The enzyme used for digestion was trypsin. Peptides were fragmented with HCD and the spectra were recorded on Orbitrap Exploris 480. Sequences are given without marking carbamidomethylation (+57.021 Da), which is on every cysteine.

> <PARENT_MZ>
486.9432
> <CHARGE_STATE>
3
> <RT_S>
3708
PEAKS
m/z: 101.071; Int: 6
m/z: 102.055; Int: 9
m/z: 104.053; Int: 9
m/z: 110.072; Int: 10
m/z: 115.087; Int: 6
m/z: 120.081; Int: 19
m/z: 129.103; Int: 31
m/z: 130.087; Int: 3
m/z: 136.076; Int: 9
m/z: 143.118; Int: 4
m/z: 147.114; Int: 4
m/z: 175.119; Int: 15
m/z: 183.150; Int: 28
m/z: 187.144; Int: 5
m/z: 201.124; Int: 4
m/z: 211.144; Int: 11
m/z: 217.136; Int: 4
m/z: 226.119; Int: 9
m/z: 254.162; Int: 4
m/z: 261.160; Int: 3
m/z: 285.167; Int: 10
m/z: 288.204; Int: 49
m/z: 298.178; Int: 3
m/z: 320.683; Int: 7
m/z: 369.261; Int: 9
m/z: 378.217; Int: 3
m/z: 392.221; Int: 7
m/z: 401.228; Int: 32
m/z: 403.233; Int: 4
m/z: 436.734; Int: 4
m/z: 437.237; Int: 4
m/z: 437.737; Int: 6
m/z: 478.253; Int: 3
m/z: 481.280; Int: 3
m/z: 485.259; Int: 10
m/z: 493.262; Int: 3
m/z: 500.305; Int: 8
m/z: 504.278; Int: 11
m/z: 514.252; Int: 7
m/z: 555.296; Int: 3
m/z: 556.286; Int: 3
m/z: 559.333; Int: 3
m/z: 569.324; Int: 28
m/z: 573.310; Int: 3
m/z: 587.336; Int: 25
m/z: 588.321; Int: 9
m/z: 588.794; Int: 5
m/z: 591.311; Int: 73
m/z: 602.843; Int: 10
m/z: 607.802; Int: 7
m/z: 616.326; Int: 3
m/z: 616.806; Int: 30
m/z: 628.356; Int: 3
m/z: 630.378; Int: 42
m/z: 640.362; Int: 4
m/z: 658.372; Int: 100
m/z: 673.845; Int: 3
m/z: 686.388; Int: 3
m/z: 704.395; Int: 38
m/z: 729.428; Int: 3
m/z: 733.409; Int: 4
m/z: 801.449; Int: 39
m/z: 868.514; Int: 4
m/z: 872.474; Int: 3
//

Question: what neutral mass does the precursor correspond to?
1457.808 Da, i.e. (m/z − 1.00728) × 3.

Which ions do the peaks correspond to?
175.119 is y(1) +R | 288.204 is y(2) +L | 403.233 is y(3) +D | 504.278 is y(4) +T | 591.311 is y(5) +S | 704.395 is y(6) +L | 801.449 is y(7) +P | 401.228 is y(7)^2+ | 369.261 is b(3) +RVL | 500.305 is b(4) +M | 587.336 is b(5) +S | 658.372 is b(6) +A | 378.217 is b(7)^2+ +P | 868.514 is b(8) +L | 686.388 is y(6)-H2O | 392.221 is y(7)-H2O^2+ | 120.081 is b(2)-NH3^2+ | 569.324 is b(5)-H2O | 285.167 is b(5)-H2O^2+ | 640.362 is b(6)-H2O | 320.683 is b(6)-H2O^2+ | 630.378 is a(6) | 183.150 is int PL-CO | 201.124 is int LS | 211.144 is int PL | 298.178 is int PLS | 514.252 is int PLSTD | 104.053 is imm(M)

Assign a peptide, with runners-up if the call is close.
RVLMSAPLSTDLR [99%]

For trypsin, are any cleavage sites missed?
The peptide has 1, after R1.

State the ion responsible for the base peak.
That's b(6) at m/z 658.372, in other words the first 6 residues (RVLMSA), charge 1+.

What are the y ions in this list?
y1, y2, y3, y4, y5, y6 and y7.

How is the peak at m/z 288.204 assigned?
mz=288.204; ion=y(2); description=the last 2 residues (LR), charge 1+